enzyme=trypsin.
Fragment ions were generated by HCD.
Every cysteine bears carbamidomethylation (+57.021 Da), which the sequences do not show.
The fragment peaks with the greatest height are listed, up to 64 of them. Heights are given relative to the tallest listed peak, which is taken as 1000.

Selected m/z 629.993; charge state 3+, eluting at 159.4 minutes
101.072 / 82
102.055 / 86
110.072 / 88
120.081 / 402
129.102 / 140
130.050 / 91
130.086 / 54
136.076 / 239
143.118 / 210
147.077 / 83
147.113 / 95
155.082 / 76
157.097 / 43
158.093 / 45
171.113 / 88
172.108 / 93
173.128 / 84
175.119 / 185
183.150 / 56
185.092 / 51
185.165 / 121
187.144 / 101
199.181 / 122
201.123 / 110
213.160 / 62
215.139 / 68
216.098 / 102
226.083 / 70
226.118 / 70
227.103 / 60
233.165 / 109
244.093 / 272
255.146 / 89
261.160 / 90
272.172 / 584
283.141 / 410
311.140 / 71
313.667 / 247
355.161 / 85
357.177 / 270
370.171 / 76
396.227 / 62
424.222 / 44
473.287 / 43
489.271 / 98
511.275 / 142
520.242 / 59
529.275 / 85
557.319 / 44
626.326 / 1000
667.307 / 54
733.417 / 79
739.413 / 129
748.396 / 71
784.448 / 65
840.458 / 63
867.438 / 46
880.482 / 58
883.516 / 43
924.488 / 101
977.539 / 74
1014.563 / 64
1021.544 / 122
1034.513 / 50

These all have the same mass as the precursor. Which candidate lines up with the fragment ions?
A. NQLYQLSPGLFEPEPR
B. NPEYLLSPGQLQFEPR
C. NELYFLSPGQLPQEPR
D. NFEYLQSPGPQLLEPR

The answer is C. Looking at matched b and y ions, we get 2 for A, 2 for B, 13 for C and 3 for D.

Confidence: 0.99
Annotation:
  101.072 Q immonium
  102.055 E immonium
  120.081 F immonium
  136.076 Y immonium
  155.082 int PG
  157.097 int SP-CO
  158.093 y1-NH3
  173.128 int LS-CO
  175.119 y1
  185.092 int SP
  201.123 int LS
  216.098 a2
  226.083 b2-H2O
  226.118 int PQ
  227.103 int EP
  233.165 int FL-CO
  244.093 b2
  255.146 y2-NH3
  261.160 int FL
  272.172 y2
  283.141 int PGQ
  311.140 int YF
  313.667 y5^2+
  355.161 int PQE
  357.177 b3
  370.171 int SPGQ
  396.227 int PGQL
  424.222 int LYF
  511.275 y9^2+
  520.242 b4
  529.275 y4
  626.326 y5
  667.307 b5
  739.413 y6
  924.488 y8
  1021.544 y9